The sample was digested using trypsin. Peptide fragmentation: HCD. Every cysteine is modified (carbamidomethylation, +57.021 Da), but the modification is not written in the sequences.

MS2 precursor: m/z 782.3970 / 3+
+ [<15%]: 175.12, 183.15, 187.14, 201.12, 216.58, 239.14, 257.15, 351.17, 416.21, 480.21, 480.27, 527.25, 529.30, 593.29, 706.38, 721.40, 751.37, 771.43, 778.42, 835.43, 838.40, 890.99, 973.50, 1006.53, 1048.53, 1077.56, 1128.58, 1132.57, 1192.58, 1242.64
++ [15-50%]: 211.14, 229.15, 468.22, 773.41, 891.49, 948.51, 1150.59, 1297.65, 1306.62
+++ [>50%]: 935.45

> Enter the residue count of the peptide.
21 residues long.

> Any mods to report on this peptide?
No modification to report.

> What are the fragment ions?
751.37 is y6 | 838.40 is y7 | 935.45 is y8 | 468.22 is y8^2+ | 1048.53 is y9 | 480.27 is b4 | 721.40 is b6 | 778.42 is b7 | 891.49 is b8 | 1006.53 is b9 | 1150.59 is b11 | 1297.65 is b12 | 1132.57 is b11-18 | 183.15 is IP-28 internal | 211.14 is IP internal

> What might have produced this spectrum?
1) HTLQLQGLDSGFIPSVQDFDK	99%

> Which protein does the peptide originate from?
Oxysterol-binding protein-related protein 9 (Osbpl9, A2A8Z1), residues 101 to 121.

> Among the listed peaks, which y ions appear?
y6, y7, y8 and y9.

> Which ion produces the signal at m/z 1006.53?
m/z 1006.53 is due to b9, that is, the first 9 residues (HTLQLQGLD), charge 1+.

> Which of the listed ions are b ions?
b4, b6, b7, b8, b9, b11 and b12.